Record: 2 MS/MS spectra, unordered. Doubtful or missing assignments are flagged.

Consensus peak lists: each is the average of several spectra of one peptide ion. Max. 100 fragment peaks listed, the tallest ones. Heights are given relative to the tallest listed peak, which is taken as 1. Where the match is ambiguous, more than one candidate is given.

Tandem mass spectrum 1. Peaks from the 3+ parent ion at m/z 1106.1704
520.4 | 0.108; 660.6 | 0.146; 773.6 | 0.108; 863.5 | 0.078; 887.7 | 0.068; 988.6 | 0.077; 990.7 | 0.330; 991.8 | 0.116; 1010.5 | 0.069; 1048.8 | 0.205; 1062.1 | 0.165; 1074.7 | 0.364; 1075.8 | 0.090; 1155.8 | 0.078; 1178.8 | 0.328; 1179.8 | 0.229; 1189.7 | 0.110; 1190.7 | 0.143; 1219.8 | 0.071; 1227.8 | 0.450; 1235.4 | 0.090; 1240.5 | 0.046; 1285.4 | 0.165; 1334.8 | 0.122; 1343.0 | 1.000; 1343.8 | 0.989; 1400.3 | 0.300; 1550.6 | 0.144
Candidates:
- AFDDAITEFDNVS[+79.9663]EDSYKDSTLIMQLLR - outside chance
- AFDDAITEFDNVSEDS[+79.9663]YKDSTLIMQLLR - outside chance
- AFDDAITEFDNVSEDSYKDS[+79.9663]TLIMQLLR - outside chance
- AFDDAITEFDNVSEDSY[+79.9663]KDSTLIMQLLR - outside chance
Interpreted peaks (first sequence): 520.4 -> b5, 660.6 -> y5, 773.6 -> y6, 863.5 -> b8, 1010.5 -> b9, 1074.7 -> y9, 1075.8 -> y9 isotope, 1178.8 -> y20-H3PO4^2+, 1189.7 -> y10, 1227.8 -> y20^2+, 1343.0 -> y22^2+

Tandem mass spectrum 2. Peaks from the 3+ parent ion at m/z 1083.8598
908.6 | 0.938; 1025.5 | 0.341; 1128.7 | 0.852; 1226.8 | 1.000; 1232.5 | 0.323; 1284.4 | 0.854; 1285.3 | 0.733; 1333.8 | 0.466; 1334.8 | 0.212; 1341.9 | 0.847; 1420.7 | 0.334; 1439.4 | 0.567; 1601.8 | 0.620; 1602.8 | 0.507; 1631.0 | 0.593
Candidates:
- TTGIVLDSGDGVS[+79.9663]HTVPIYEGYALPHAIMR - uncertain
- TTGIVLDS[+79.9663]GDGVSHTVPIYEGYALPHAIMR - outside chance
- TTGIVLDSGDGVSHT[+79.9663]VPIYEGYALPHAIMR - outside chance
Interpreted peaks (first sequence): 908.6 -> y8, 1128.7 -> y10, 1226.8 -> y23-H3PO4^2+, 1232.5 -> y22^2+, 1284.4 -> y24-H3PO4^2+, 1420.7 -> y12, 1439.4 -> y26^2+, 1631.0 -> y14

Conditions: Source species: Plasmodium falciparum. The technique used to fragment the peptides was CID. The fragment scans are low resolution (about ±0.5 m/z).